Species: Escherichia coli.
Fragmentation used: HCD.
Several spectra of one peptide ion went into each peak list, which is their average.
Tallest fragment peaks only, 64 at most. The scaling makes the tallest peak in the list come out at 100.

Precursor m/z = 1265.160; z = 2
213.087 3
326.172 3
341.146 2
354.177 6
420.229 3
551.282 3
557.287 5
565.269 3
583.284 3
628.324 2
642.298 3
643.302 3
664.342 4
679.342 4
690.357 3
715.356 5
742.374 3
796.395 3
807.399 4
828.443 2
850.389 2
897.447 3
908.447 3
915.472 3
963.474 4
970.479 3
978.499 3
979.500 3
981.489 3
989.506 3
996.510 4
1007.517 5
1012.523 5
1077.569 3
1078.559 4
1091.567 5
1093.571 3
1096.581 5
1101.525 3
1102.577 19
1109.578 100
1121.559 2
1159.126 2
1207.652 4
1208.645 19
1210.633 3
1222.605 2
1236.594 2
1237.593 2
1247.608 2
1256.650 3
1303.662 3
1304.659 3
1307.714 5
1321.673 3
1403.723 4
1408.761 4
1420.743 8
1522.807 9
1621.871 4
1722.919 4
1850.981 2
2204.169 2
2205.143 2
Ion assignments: 420.229 is y3 +C[Carbamidomethyl]LK; 557.287 is y4 +H; 628.324 is y5 +A; 715.356 is y6 +S; 828.443 is y7 +L; 915.472 is y8 +S; 1012.523 is y9 +P; 1109.578 is y10 +P; 1208.645 is y11 +V; 1307.714 is y12 +V; 1408.761 is y13 +T; 1522.807 is y14 +N; 1621.871 is y15 +V; 1722.919 is y16 +T; 1850.981 is y17 +Q; 2204.169 is y21; 1102.577 is y21^2; 1159.126 is y22^2 +L; 1207.652 is y23^2 +P; 213.087 is b2 +DP; 326.172 is b3 +L; 551.282 is b6 +PGA; 679.342 is b7 +Q; 807.399 is b8 +Q; 908.447 is b9 +T; 1007.517 is b10 +V; 1121.559 is b11 +N; 1222.605 is b12 +T; 1321.673 is b13 +V; 1420.743 is b14 +V; 1091.567 is y10-H2O; 1093.571 is y21-H2O^2; 989.506 is b10-H2O; 1303.662 is b13-H2O; 1304.659 is b13-NH3; 1403.723 is b14-NH3; 1256.650 is prec-NH3^2; 354.177 is int PGAQ; 583.284 is int PGAQQT; 2205.143 is y21 13C
First choice: DPLPGAQQTVNTVVPPSLSAHC[Carbamidomethyl]LK
ID confidence: almost certain
Mods: carbamidomethylation on C22; Formula: C110H181N31O35S; Calculated mass: 2528.3057 Da; Explained intensity: 79%; Species: Escherichia coli